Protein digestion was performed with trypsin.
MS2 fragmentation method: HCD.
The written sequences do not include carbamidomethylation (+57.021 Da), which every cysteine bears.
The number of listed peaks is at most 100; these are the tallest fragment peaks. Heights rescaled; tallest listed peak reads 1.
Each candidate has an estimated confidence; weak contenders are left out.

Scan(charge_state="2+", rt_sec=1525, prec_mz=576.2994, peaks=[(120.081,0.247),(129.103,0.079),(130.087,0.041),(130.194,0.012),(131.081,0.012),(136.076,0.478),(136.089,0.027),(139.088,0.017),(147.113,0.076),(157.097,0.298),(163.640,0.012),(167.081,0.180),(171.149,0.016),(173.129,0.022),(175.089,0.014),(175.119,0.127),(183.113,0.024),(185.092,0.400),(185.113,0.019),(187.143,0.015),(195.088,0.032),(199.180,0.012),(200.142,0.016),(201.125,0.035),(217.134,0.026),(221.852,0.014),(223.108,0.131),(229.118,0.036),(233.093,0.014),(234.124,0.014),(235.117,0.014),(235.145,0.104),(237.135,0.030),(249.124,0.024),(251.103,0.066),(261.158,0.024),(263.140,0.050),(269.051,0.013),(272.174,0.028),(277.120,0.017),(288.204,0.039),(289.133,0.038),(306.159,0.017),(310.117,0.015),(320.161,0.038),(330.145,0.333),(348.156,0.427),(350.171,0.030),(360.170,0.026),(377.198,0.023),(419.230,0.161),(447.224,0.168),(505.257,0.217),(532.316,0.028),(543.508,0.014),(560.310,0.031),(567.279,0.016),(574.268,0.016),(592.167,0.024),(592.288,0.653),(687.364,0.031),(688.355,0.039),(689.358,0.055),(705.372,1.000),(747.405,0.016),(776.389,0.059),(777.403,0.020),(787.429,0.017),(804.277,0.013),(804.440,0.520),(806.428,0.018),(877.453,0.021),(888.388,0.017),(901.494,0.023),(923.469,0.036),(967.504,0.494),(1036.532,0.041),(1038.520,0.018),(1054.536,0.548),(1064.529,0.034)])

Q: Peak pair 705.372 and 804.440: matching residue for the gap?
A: That is a gap of 99.068, so it matches valine (V) (residue mass 99.068).

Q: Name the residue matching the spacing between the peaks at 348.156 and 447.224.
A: The observed gap, 99.068, agrees with the residue mass of valine (V), 99.068.

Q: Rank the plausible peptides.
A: PSYVLSGAAMR
Estimated probability: 99%
Competing matches: none

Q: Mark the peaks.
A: y7 (705.372) | y6 (592.288) | y10 (1054.536) | y8 (804.440) | y9 (967.504) | immonium Y (136.076) | b3 (348.156) | b2 (185.092) | b3-H2O (330.145) | a2 (157.097) | y5 (505.257) | b2-H2O (167.081) | b4 (447.224) | a4 (419.230) | int(SY-CO) (223.108) | y1 (175.119) | int(YV-CO) (235.145) | int(SY) (251.103) | int(YV) (263.140) | y10-H2O (1036.532) | y2-NH3 (289.133) | a3 (320.161) | int(LS) (201.125) | b5 (560.310) | y7-H2O (687.364) | int(SYV) (350.171) | a5 (532.316) | y3-NH3 (360.170) | int(LS-H2O) (183.113) | y3 (377.198) | int(LS-CO) (173.129) | y2 (306.159) | int(SY-H2O) (233.093)

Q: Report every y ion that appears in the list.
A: y1, y2, y3, y5, y6, y7, y8, y9 and y10.

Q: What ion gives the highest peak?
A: m/z 705.372 is identified as y7, representing the last 7 residues (LSGAAMR), charge 1+.

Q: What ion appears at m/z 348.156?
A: The peak at m/z 348.156 comes from b3, that is, the first 3 residues (PSY), charge 1+.